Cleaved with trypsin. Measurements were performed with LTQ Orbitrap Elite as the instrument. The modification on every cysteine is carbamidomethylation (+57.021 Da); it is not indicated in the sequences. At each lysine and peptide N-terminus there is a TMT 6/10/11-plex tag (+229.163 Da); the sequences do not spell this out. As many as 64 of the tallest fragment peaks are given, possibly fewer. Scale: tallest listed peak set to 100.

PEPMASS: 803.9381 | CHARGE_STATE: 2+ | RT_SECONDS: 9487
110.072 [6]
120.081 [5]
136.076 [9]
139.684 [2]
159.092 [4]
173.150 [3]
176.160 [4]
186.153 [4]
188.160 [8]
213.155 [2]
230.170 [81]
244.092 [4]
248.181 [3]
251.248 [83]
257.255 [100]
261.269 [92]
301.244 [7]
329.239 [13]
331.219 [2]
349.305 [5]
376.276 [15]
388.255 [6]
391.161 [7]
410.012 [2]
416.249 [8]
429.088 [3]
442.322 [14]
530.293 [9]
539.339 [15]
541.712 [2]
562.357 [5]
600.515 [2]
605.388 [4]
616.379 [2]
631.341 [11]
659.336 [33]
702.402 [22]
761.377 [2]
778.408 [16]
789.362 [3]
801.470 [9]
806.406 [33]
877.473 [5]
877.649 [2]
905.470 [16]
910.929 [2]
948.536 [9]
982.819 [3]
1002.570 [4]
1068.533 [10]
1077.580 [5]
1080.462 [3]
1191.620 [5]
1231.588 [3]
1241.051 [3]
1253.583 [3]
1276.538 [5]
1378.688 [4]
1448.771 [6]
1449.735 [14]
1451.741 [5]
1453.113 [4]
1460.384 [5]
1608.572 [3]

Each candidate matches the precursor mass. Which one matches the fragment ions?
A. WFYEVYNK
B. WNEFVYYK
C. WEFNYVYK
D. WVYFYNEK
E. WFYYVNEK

B - WNEFVYYK. Counting the matched b and y ions gives 4 for A, 14 for B, 8 for C, 4 for D and 4 for E.

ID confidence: high, 99%
Assigned peaks: Imm-F at 120.08, Imm-Y at 136.08, Imm-W at 159.09, whole tag at 230.17, y1 at 376.28, a1 at 388.26, internal-NEF at 391.16, b1 at 416.25, b2 at 530.29, y2 at 539.34, a3 at 631.34, b3 at 659.34, y3 at 702.40, a4 at 778.41, y4 at 801.47, b4 at 806.41, a5 at 877.47, b5 at 905.47, y5 at 948.54, b6 at 1068.53, y6 at 1077.58, y7 at 1191.62, b7 at 1231.59